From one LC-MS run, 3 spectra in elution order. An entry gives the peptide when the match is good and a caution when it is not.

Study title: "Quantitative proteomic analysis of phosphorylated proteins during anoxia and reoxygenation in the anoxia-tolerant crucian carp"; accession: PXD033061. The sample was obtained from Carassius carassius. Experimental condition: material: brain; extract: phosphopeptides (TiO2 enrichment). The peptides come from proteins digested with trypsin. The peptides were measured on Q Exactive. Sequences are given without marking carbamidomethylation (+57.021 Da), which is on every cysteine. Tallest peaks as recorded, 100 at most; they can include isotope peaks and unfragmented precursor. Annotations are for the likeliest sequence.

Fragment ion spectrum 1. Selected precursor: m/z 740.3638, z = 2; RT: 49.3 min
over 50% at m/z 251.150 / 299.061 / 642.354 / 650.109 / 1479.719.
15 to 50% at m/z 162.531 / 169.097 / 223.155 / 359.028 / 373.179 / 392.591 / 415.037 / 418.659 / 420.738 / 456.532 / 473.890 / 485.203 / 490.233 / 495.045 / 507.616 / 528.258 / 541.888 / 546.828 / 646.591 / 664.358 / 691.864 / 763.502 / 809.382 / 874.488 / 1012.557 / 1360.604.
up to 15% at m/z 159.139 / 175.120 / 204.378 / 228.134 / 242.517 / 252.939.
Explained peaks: 1479.719: precursor | 251.150: b2 | 874.488: y8 | 664.358: y6 | 223.155: a2 | 175.120: y1
Rank 1: HLTSS(+79.97)PITLSTSR [45%]; alternatively HLTS(+79.97)SPITLSTSR [25%]; alternatively HLT(+79.97)SSPITLSTSR [20%]
Positional isomers that this scan does not fully resolve.

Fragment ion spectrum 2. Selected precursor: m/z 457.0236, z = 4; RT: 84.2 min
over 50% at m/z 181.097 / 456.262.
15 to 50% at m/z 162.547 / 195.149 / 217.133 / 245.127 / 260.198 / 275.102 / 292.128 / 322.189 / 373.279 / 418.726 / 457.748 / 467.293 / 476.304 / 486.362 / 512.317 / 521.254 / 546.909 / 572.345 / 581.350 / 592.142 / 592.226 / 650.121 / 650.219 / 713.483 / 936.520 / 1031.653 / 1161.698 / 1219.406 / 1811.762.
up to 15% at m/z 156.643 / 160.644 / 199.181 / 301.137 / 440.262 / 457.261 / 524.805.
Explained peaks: 292.128: b2 | 260.198: y2 | 476.304: y9²⁺ | 373.279: y3 | 713.483: y7 | 275.102: b2-NH3 | 486.362: y4 | 467.293: y9-H2O²⁺
Rank 1: YQPFKPLHTGGIIILK [90%]
Chemical formula: C89H141N21O20
Share of listed intensity explained: 23%
Bond coverage: 6 of 15

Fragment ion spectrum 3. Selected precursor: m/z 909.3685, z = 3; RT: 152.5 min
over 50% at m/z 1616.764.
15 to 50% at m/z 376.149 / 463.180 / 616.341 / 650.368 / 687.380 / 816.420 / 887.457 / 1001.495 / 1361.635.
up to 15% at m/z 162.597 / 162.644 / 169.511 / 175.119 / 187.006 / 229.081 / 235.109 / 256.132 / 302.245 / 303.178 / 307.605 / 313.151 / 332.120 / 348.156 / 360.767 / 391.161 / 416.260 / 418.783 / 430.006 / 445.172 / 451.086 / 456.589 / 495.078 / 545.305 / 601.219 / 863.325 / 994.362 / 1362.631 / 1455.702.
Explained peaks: 1616.764: y16 | 816.420: y7 | 687.380: y6 | 616.341: y5 | 1001.495: y9 | 463.180: b4 | 1361.635: y13 | 887.457: y8 | 376.149: b3 | 416.260: y3 | 545.305: y4 | 348.156: a3 | 445.172: b4-H2O | 303.178: y2 | 313.151: internal-PSAG | 235.109: internal-FS | 229.081: b2 | 175.119: y1 | 1362.631: y13+i
Rank 1: (+42.01)-ADFSSS(+79.97)FDMPSAGSSENAEAAELQR [50%]; alternatively (+42.01)-ADFSS(+79.97)SFDMPSAGSSENAEAAELQR [25%]; alternatively (+42.01)-ADFSSSFDMPS(+79.97)AGSSENAEAAELQR [10%]; alternatively (+42.01)-ADFS(+79.97)SSFDMPSAGSSENAEAAELQR [5%]
Positional isomers that this scan does not fully resolve.